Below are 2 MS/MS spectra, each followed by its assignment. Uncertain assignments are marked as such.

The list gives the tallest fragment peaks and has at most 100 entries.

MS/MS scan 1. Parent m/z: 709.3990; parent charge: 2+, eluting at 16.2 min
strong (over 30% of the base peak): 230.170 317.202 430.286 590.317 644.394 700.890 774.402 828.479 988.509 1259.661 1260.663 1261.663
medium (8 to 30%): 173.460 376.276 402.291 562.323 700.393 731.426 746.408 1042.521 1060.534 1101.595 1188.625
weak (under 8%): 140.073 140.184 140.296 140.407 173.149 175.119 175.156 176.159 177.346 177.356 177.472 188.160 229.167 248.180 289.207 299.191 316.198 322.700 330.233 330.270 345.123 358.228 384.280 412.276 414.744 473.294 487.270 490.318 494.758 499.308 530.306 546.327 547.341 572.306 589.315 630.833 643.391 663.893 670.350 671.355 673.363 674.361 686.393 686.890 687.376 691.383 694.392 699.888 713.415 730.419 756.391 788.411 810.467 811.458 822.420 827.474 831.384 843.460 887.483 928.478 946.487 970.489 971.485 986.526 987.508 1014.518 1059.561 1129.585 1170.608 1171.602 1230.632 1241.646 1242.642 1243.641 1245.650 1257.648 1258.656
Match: [+229.1629]-SIC[+57.0215]PSPGNK[+229.1629]
Certainty: 0.99
Share of listed intensity explained: 65%
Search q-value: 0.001
Protein match: A-kinase anchor protein 4 (AKAP4, Q5JQC9)
Position in protein: 250-258
Taxon: Homo sapiens
Interpreted peaks:
| m/z | ion |
|---|---|
| 230.17 | intact tag |
| 289.21 | a1 |
| 317.20 | b1 |
| 322.70 | y4^2+ |
| 345.12 | C[+57.0215]PS internal |
| 376.28 | y1 |
| 402.29 | a2 |
| 412.28 | b2-H2O |
| 414.74 | y6^2+ |
| 430.29 | b2 |
| 473.29 | y2-NH3 |
| 490.32 | y2 |
| 494.76 | y7^2+ |
| 547.34 | y3 |
| 562.32 | a3 |
| 572.31 | b3-H2O |
| 590.32 | b3 |
| 644.39 | y4 |
| 687.38 | b4 |
| 700.39 | p-H2O^2+ |
| 700.89 | p-NH3^2+ |
| 713.42 | y5-H2O |
| 731.43 | y5 |
| 746.41 | a5 |
| 756.39 | b5-H2O |
| 774.40 | b5 |
| 810.47 | y6-H2O |
| 811.46 | y6-NH3 |
| 828.48 | y6 |
| 928.48 | b7 |
| 971.49 | y7-NH3 |
| 988.51 | y7 |
| 1042.52 | b8 |
| 1101.60 | y8 |

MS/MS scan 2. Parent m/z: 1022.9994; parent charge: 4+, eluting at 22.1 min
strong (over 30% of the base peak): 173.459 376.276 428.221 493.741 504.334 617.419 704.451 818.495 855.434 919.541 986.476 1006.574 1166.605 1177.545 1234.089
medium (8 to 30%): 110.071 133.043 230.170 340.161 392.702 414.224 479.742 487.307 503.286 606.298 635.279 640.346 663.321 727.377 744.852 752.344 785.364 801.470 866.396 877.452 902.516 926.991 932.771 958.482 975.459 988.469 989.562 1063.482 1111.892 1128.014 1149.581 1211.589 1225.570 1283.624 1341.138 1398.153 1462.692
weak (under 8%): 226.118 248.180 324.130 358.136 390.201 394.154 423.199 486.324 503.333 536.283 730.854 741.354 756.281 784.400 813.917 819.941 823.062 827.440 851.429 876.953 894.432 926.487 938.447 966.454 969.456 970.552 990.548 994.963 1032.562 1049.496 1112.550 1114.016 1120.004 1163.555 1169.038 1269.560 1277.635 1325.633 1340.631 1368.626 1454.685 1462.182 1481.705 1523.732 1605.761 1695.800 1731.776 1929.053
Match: [+229.1629]-C[+57.0215]IHSGAMPQNYQDSLGHEVIVN[+0.9840]NQC[+57.0215]STNSLQK[+229.1629]
Certainty: 0.80
Also possible: [+229.1629]-C[+57.0215]IHSGAMPQNYQDSLGHEVIVNN[+0.9840]QC[+57.0215]STNSLQK[+229.1629] - 0.15
Localization is not certain.
Protein match: A-kinase anchor protein 4 (AKAP4, Q5JQC9)
Position in protein: 741-772
Taxon: Homo sapiens
Interpreted peaks for the leading candidate:
| m/z | ion |
|---|---|
| 110.07 | imm(H) |
| 133.04 | imm(C(cam)) |
| 226.12 | PQ internal |
| 230.17 | intact tag |
| 324.13 | GHE internal |
| 340.16 | PQN internal |
| 358.14 | N[+0.9840]NQ internal |
| 376.28 | y1 |
| 390.20 | b1 |
| 392.70 | b5^2+ |
| 423.20 | GHEV internal |
| 428.22 | b6^2+ |
| 486.32 | y2-H2O |
| 487.31 | y2-NH3 |
| 493.74 | b7^2+ |
| 503.29 | b2 |
| 504.33 | y2 |
| 606.30 | b9^2+ |
| 617.42 | y3 |
| 640.35 | b3 |
| 663.32 | b10^2+ |
| 704.45 | y4 |
| 727.38 | b4 |
| 744.85 | b11^2+ |
| 752.34 | b18^3+ |
| 784.40 | b5 |
| 785.36 | b19^3+ |
| 801.47 | y5-NH3 |
| 818.50 | y5 |
| 823.06 | b20^3+ |
| 827.44 | a6 |
| 855.43 | b6 |
| 866.40 | b13^2+ |
| 894.43 | b22^3+ |
| 902.52 | y6-NH3 |
| 919.54 | y6 |
| 958.48 | a7 |
| 966.45 | b15^2+ |
| 986.48 | b7 |
| 994.96 | b16^2+ |
| 1006.57 | y7 |
| 1063.48 | b17^2+ |
| 1128.01 | b18^2+ |
| 1149.58 | y8-NH3 |
| 1166.61 | y8 |
| 1169.04 | b19-NH3^2+ |
| 1177.55 | b19^2+ |
| 1211.59 | b9 |
| 1225.57 | b20-NH3^2+ |
| 1234.09 | b20^2+ |
| 1277.64 | y9-NH3 |
| 1283.62 | b21^2+ |
| 1325.63 | b10 |
| 1341.14 | b22^2+ |
| 1398.15 | b23^2+ |
| 1462.18 | b24^2+ |
| 1462.69 | b24^2+ 13C |
| 1523.73 | y11 |
| 1605.76 | y12-NH3 |
| 1731.78 | b13 |

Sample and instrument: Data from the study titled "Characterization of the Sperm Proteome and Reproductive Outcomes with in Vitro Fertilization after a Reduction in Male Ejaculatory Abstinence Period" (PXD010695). In terms of species, the sample is from Homo sapiens. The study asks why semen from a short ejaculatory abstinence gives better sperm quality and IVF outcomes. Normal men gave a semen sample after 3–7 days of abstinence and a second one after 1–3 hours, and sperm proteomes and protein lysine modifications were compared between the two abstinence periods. The protease used was trypsin. How were the spectra acquired? On Orbitrap Fusion, using HCD.